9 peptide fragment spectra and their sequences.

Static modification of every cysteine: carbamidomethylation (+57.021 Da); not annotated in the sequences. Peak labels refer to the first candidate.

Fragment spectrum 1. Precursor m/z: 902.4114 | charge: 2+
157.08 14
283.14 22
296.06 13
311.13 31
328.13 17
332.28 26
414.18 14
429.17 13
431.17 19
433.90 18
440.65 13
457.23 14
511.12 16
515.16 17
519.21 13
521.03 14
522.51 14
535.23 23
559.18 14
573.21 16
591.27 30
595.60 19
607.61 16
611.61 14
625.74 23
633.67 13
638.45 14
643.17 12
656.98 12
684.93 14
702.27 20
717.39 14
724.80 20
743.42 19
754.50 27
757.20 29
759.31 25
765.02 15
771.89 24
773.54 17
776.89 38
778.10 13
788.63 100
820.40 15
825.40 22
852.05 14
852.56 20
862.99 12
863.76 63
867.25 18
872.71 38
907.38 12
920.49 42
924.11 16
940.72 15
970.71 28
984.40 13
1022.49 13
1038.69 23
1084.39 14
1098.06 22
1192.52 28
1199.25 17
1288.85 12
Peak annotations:
mz,ion
332.28,y3+ +NAK
431.17,y4+ +V
591.27,y5+ +C
754.50,y6+ +Y
825.40,y7+ +A
414.18,y4-NH3+
702.27,b7-NH3+
Peptide call: FAQGNSNLM[+15.9949]AYCVNAK [90%]
Error: +0.1 ppm; Intensity explained: 12%; Backbone bonds with an ion: 5 of 15; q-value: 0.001; Source protein: Methyltransferase type 11 (Tery_1479, Q115Q6); Measured neutral mass: 1802.808 Da

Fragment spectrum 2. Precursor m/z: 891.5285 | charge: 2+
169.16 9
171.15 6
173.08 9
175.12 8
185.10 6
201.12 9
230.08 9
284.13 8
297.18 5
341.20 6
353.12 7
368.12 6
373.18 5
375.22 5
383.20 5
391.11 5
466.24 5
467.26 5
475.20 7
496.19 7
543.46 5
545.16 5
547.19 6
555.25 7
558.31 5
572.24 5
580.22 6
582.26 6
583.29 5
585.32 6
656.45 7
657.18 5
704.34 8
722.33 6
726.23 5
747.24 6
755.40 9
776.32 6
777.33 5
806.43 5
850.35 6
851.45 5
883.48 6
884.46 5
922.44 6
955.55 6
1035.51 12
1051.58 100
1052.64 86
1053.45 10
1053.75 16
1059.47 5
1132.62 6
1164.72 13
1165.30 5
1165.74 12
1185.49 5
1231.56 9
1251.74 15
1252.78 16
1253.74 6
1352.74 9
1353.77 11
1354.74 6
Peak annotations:
mz,ion
175.12,y1+ +R
543.46,y5+
656.45,y6+ +L
755.40,y7+ +V
883.48,y8+ +Q
1051.58,y10+ +PA
1164.72,y11+ +L
1251.74,y12+ +S
1352.74,y13+ +T
201.12,b2+ +SL
341.20,y3-H2O+
284.13,b3-H2O+
173.08,a2+
Peptide call: SLTQTSLPAQVLALALR [99%]
Error: +0.8 ppm; Intensity explained: 32%; Backbone bonds with an ion: 10 of 16; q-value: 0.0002; Source protein: PBS lyase HEAT-like repeat (Tery_0929, Q117K0); Measured neutral mass: 1781.042 Da

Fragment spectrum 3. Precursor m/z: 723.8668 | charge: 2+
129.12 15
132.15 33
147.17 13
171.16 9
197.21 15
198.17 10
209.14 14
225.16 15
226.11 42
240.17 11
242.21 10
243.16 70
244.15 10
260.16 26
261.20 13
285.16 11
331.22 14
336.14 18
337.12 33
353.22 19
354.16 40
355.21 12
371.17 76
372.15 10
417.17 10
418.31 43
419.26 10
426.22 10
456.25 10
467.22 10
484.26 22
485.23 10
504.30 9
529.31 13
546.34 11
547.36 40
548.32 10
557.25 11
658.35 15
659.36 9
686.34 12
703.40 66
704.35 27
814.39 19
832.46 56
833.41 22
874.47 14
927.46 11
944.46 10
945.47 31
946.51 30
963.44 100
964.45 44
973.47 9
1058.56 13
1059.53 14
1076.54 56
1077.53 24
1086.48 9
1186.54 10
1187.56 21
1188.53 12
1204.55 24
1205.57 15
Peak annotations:
mz,ion
147.17,y1+ +K
260.16,y2+ +L
331.22,y3+ +A
418.31,y4+ +S
547.36,y5+ +E
703.40,y7+ +GV
832.46,y8+ +E
963.44,y9+ +M
1076.54,y10+ +I
1204.55,y11+ +Q
243.16,b2+ +NQ
371.17,b3+ +Q
484.26,b4+ +I
1187.56,b11+
129.12,y1-H2O+
242.21,y2-H2O+
529.31,y5-H2O+
686.34,y7-NH3+
814.39,y8-H2O+
1058.56,y10-H2O+
1059.53,y10-NH3+
225.16,b2-H2O+
226.11,b2-NH3+
353.22,b3-H2O+
354.16,b3-NH3+
467.22,b4-NH3+
456.25,a4+
355.21,b3-NH3+ isotope
372.15,b3+ isotope
419.26,y4+ isotope
548.32,y5+ isotope
704.35,y7+ isotope
833.41,y8+ isotope
964.45,y9+ isotope
1077.53,y10+ isotope
1188.53,b11+ isotope
1205.57,y11+ isotope
Peptide call: NQQIMEGVESALK [99%]
Error: +0.4 ppm; Intensity explained: 73%; Backbone bonds with an ion: 10 of 12; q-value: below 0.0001; Source protein: DUF4231 domain-containing protein (Tery_0373, Q119I2); Measured neutral mass: 1445.719 Da

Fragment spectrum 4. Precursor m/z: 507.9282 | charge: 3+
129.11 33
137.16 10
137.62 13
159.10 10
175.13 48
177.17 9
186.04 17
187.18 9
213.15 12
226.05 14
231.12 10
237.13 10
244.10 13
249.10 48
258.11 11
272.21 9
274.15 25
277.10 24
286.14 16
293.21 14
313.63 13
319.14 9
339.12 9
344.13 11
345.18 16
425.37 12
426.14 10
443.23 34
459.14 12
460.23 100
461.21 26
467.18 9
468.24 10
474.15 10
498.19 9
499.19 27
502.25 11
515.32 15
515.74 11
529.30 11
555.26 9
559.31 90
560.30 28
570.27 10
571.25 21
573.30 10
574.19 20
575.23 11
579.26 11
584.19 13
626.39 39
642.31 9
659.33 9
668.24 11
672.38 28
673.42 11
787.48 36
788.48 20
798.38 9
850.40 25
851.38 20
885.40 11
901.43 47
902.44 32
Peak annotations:
mz,ion
175.13,y1+ +R
274.15,y2+ +V
137.62,y2++
460.23,y3+ +W
559.31,y4+ +V
672.38,y5+ +L
787.48,y6+ +D
901.43,y7+ +N
515.32,y8++ +K
573.30,y9++ +D
277.10,b2+ +FE
850.40,b7+
443.23,y3-NH3+
249.10,a2+
502.25,precursor-H2O+++
159.10,immonium W
461.21,y3+ isotope
560.30,y4+ isotope
673.42,y5+ isotope
788.48,y6+ isotope
902.44,y7+ isotope
Peptide call: FETDKNDLVWVR [99%]
Error: +0.3 ppm; Intensity explained: 55%; Backbone bonds with an ion: 10 of 11; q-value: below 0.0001; Source protein: DNA-directed RNA polymerase subunit beta (rpoB, Q110H1); Measured neutral mass: 1520.763 Da

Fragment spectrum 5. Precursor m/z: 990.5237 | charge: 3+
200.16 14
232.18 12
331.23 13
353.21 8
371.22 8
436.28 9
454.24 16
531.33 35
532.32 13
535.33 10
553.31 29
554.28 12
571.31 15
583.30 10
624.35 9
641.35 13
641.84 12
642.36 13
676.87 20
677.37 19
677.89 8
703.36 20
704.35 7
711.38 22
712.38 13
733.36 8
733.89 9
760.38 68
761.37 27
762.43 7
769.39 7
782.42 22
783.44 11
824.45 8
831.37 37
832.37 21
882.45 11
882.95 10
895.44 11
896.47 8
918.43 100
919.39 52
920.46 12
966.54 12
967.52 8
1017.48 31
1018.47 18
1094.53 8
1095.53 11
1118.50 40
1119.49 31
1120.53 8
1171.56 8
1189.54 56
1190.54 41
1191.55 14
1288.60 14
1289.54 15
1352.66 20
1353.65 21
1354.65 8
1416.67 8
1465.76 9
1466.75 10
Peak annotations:
mz,ion
583.30,y5+
769.39,y6+ +W
895.44,y16++
200.16,b2+ +KA
641.35,b7+
353.21,b4-NH3+
624.35,b7-NH3+
824.45,b9-NH3+
711.38,b15++ or b8-NH3+
Peptide call: KAGIIGTSLPEIGSPVGNSQM[+15.9949]FWLTPPR [90%]
Error: +0.4 ppm; Intensity explained: 9%; Backbone bonds with an ion: 5 of 27; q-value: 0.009; Source protein: Phosphohistidine phosphatase, SixA (Tery_1581, Q115G3); Measured neutral mass: 2968.549 Da

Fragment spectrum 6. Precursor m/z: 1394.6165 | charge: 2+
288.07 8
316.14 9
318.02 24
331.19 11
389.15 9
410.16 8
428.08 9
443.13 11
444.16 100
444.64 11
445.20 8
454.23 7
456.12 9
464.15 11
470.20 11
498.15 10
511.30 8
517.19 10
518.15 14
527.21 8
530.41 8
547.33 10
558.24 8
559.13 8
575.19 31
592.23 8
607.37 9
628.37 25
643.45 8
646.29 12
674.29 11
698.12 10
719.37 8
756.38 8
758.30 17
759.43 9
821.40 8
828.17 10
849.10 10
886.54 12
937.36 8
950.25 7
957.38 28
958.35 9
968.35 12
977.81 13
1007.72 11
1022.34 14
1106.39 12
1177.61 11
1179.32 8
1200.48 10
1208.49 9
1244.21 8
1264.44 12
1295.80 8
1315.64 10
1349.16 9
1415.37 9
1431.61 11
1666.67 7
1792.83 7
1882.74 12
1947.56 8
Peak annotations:
mz,ion
444.16,y4+
674.29,y6+ +VM
821.40,y7+ +M[+15.9949]
950.25,y8+ +E
1264.44,y12+
1666.67,y16+
318.02,b3+ +TTD
518.15,b5+ +VT
646.29,b7+ +GA
1882.74,y18-H2O+
1177.61,y23-H2O++
628.37,b7-H2O+
957.38,b10-H2O+
389.15,a4+
558.24,y5-NH3+ or b6-NH3+
575.19,y5+ or b6+
958.35,b10-H2O+ isotope
Peptide call: TTDVTGAIESFTADDGSVAEM[+15.9949]VMPGDR [90%]
Error: -1.1 ppm; Intensity explained: 42%; Backbone bonds with an ion: 9 of 26; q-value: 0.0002; Source protein: Elongation factor Tu (tuf, Q118Z2); Measured neutral mass: 2787.218 Da

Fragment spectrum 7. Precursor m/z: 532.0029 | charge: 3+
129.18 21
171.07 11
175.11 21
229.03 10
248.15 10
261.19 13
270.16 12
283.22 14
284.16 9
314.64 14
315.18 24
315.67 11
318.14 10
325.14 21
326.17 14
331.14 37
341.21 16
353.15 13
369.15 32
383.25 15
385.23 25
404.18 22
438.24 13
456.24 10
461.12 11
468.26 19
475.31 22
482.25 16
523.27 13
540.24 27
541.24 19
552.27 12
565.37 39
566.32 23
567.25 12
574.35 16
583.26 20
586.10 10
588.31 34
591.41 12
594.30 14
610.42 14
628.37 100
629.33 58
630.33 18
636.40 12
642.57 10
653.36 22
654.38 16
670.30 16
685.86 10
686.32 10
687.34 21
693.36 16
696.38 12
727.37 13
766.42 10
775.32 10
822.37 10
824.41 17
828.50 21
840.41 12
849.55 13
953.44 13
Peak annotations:
mz,ion
628.37,y6+
727.37,y7+ +V
828.50,y8+ +T
540.24,b5+
653.36,b6+ +L
766.42,b7+ +L
523.27,b5-NH3+ or b10-H2O++
Peptide call: SKPNLLLTVPTGLLK [90%]
Error: +0.2 ppm; Intensity explained: 18%; Backbone bonds with an ion: 5 of 14; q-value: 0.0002; Source protein: Dolichol-phosphate mannosyltransferase (Tery_3784, Q10Y43); Measured neutral mass: 1592.987 Da

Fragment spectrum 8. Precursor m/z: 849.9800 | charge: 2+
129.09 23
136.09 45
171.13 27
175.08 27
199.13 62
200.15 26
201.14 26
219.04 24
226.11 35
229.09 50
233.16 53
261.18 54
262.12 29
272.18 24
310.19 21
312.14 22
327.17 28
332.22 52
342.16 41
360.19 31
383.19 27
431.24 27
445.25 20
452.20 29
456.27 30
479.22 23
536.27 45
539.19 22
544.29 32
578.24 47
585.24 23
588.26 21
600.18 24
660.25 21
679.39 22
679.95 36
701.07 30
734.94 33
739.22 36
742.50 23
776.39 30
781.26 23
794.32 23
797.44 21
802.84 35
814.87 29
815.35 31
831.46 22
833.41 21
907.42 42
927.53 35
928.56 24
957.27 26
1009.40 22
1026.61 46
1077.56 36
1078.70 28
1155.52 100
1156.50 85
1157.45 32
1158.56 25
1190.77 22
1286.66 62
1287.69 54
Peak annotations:
mz,ion
175.08,y1+ +R
742.50,y6+
927.53,y8+ +NA
1026.61,y9+ +V
1286.66,y11+ +PY
679.39,y12++ +A
229.09,b2+ +ID
342.16,b3+ +L
383.19,y3-H2O+
136.09,immonium Y
928.56,y8+ isotope
1287.69,y11+ isotope
Peptide call: IDLAPYVNANLNLIR [90%]
Error: -0.6 ppm; Intensity explained: 21%; Backbone bonds with an ion: 7 of 14; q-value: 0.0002; Source protein: Urease accessory protein UreG (ureG, Q117Z7); Measured neutral mass: 1697.945 Da

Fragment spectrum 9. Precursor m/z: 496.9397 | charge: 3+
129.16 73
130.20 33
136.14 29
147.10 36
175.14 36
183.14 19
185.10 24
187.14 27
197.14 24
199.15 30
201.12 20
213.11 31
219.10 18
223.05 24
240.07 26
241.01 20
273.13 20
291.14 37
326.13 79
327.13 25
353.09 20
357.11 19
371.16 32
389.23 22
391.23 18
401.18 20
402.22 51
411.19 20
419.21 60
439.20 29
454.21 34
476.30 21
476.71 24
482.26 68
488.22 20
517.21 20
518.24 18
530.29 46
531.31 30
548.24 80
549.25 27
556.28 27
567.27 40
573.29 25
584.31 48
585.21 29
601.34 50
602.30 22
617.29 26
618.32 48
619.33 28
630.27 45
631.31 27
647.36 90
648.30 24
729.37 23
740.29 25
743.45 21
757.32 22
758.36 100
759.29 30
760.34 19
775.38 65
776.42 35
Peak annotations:
mz,ion
147.10,y1+ +K
291.14,y3+ +GS
419.21,y4+ +Q
548.24,y5+ +E
647.36,y6+ +V
775.38,y7+ +Q
187.14,b3++ +FKP
488.22,b4+ +D
601.34,b5+ +I
273.13,y3-H2O+
401.18,y4-H2O+
584.31,b5-NH3+
573.29,a5+
549.25,y5+ isotope
602.30,b5+ isotope
648.30,y6+ isotope
776.42,y7+ isotope
Peptide call: FKPDIIQVEQGSK [99%]
Error: -0.8 ppm; Intensity explained: 31%; Backbone bonds with an ion: 9 of 12; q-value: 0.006; Source protein: Glycosyl transferase, group 1 (Tery_1099, Q116W0); Measured neutral mass: 1487.797 Da

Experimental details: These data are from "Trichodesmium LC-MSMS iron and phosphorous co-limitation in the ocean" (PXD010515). The sample originates from Trichodesmium erythraeum IMS101. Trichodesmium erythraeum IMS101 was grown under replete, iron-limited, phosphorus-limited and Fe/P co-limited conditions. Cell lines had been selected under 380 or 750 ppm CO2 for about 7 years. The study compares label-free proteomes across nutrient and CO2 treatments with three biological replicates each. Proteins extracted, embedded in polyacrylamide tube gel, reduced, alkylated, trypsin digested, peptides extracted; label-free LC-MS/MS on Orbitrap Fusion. Sample conditions: strain: IMS101. The proteins had been digested by trypsin. Instrument: Orbitrap Fusion. MS2 resolution: low (0.5 m/z tolerance).